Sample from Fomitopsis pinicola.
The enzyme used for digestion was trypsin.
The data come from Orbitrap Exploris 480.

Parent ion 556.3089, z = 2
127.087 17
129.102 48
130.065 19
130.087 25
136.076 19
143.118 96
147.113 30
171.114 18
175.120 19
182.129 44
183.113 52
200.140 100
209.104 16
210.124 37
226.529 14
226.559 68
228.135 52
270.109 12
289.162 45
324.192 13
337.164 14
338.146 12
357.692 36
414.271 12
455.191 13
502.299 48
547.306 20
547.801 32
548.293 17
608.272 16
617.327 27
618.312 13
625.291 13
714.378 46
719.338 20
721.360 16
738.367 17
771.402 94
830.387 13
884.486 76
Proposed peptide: QVLGPDGANIK [99%]
Modified residues: none
Chemical formula: C48H82N14O16
Monoisotopic mass: 1110.6033 Da
Precursor mass error: -0.1 ppm
Cleavages seen: 6 of 10
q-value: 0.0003
Order not shown by the fragments: Q1-V2, G7-I10
Annotation:
127.087 17 ?
129.102 48 y1-18
130.065 19 ?
130.087 25 y1-17
136.076 19 ?
143.118 96 int LG-28
147.113 30 y1
171.114 18 int LG
175.120 19 ?
182.129 44 ?
183.113 52 ?
200.140 100 a2
209.104 16 ?
210.124 37 b2-18
226.529 14 ?
226.559 68 ?
228.135 52 b2
270.109 12 int GPD
289.162 45 ?
324.192 13 b3-17
337.164 14 ?
338.146 12 ?
357.692 36 y7^2
414.271 12 ?
455.191 13 int PDGAN
502.299 48 y5
547.306 20 p-18^2
547.801 32 p-17^2
548.293 17 ?
608.272 16 ?
617.327 27 y6
618.312 13 ?
625.291 13 ?
714.378 46 y7
719.338 20 ?
721.360 16 b8-17
738.367 17 ?
771.402 94 y8
830.387 13 ?
884.486 76 y9